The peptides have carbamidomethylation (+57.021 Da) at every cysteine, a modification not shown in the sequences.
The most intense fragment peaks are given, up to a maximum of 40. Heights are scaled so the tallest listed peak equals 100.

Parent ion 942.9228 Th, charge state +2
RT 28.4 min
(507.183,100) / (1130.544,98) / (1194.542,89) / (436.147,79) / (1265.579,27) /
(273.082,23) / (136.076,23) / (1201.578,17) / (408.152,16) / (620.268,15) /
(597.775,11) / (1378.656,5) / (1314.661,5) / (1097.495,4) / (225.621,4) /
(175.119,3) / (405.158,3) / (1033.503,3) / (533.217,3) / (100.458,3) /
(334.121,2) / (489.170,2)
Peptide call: [+43.0058]-GGDYALAPGSQSSEM[+15.9949]SLR [0.40]; other [0.60]
Measured neutral mass: 1883.831 Da
Assigned peaks: imm(Y) = 136.08, y1+ = 175.12, b3+ = 273.08, a4+ = 408.15, b4+ = 436.15, b5-H2O+ = 489.17, b5+ = 507.18, y11++ = 597.78, b6+ = 620.27, y10+ = 1097.50, y11-CH4SO+ = 1130.54, y11+ = 1194.54, y12-CH4SO+ = 1201.58, y12+ = 1265.58, y13-CH4SO+ = 1314.66, y13+ = 1378.66

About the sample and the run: The biological source of the sample is Mus musculus. Conditions of this sample: strain: NIH3T3; material: cell lysate; extract: biotinylated 20(S)-hydroxycholesterol probe pulldown. Proteolytic enzyme: trypsin. Peptides were fragmented with HCD.